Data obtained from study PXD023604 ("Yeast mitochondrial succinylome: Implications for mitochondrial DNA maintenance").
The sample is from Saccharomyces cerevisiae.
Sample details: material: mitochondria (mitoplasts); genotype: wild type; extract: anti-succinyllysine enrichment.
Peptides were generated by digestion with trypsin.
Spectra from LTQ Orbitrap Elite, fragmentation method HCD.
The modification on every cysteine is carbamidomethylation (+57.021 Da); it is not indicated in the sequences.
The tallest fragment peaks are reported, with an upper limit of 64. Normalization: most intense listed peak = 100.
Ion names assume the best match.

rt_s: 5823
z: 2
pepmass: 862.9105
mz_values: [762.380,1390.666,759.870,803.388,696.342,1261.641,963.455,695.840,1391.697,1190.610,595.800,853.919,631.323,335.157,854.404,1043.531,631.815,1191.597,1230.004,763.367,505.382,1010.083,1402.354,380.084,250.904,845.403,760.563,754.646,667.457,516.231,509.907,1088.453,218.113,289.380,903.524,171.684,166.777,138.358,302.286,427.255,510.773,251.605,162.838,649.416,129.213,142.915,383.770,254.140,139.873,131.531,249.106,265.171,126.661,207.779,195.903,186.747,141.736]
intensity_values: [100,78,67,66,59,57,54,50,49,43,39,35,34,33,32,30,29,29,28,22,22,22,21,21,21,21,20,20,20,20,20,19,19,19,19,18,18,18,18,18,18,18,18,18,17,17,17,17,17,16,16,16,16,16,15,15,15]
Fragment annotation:
335.16: y3 +QST
963.46: y9
762.38: b6
1043.53: b9 +PPS
1190.61: b10 +F
595.80: b10^2
1261.64: b11 +A
631.32: b11^2
1390.67: b12 +E
695.84: b12^2
759.87: b13^2 +Q
803.39: b14^2 +S
853.92: parent-18^2
854.40: parent-17^2
696.34: b12^2 M+1
Likeliest peptide: K[Succinyl]PIHADPPSFAEQST
Conf.: strong, 90%
Other possibilities: none
Modifications: succinylation on K1; Molecular formula: C76H113N19O27; Error: +0.6 ppm; Explained intensity: 48%; Bond coverage: 7 of 14; From protein: ATP synthase subunit beta, mitochondrial (ATP2, P00830); Taxon: Saccharomyces cerevisiae; Precursor neutral mass: 1723.806 Da; Cleavage: one end was not made by the enzyme